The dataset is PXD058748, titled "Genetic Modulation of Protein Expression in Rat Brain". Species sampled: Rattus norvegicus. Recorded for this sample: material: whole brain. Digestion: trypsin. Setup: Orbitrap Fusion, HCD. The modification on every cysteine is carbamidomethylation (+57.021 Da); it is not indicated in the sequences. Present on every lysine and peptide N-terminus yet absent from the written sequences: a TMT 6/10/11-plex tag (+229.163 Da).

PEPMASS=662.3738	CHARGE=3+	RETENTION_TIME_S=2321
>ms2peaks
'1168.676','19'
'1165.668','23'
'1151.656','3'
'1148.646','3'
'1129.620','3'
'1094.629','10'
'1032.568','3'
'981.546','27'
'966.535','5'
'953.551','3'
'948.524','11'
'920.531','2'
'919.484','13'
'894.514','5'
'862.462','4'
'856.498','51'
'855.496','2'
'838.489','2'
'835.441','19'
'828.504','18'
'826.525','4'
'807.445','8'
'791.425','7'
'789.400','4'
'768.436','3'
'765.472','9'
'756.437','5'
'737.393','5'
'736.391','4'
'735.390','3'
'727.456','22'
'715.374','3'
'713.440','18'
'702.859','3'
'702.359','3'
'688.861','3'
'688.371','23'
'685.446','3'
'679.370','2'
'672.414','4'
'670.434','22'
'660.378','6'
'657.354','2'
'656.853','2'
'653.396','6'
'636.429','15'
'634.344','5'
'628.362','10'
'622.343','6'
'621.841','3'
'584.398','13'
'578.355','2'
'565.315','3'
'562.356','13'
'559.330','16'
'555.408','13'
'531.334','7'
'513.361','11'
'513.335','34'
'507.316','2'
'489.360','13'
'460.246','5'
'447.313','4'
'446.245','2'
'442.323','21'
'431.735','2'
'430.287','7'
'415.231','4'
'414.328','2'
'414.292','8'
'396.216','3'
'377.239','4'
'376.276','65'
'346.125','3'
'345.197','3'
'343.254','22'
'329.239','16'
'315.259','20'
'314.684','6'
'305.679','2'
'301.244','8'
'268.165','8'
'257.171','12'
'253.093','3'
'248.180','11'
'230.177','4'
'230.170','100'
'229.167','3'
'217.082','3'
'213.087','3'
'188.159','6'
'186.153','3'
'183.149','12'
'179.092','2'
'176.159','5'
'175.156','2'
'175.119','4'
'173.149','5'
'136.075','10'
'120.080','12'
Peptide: VLLDGEPIGAYDHK [99%]
Mods: only the fixed ones
Formula: C85[13C]8H147N19[15N]2O26
Monoisotopic mass: 1984.1035 Da
Share of listed intensity explained: 48%
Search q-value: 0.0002
Protein: ABC-type oligopeptide transporter ABCB9 (Abcb9, Q9QYJ4)
Measured neutral mass: 1984.100 Da
Order not fixed by the main ion series: none
Assigned peaks: 136.075 Imm-Y; 230.170 whole tag; 257.171 y2^2; 268.165 internal PIG; 301.244 a1; 305.679 y3-H2O^2; 314.684 y3^2; 329.239 b1; 376.276 y1; 396.216 y4^2; 414.328 a2; 431.735 y5^2; 442.323 b2; 460.246 y6^2; 513.335 y2; 555.408 b3; 565.315 y8^2; 628.362 y3; 670.434 b4; 727.456 b5; 791.425 y4; 828.504 a6; 838.489 b6-H2O; 856.498 b6; 862.462 y5; 919.484 y6; 953.551 b7; 1032.568 y7; 1129.620 y8
Likely also present: ISEEFLK/2 at m/z 662.40, with 430.287 b2; 489.360 y2; 559.330 b3; 636.429 y3; 688.371 b4; 765.472 y4; 835.441 b5; 894.514 y5; 948.524 b6; 981.546 y6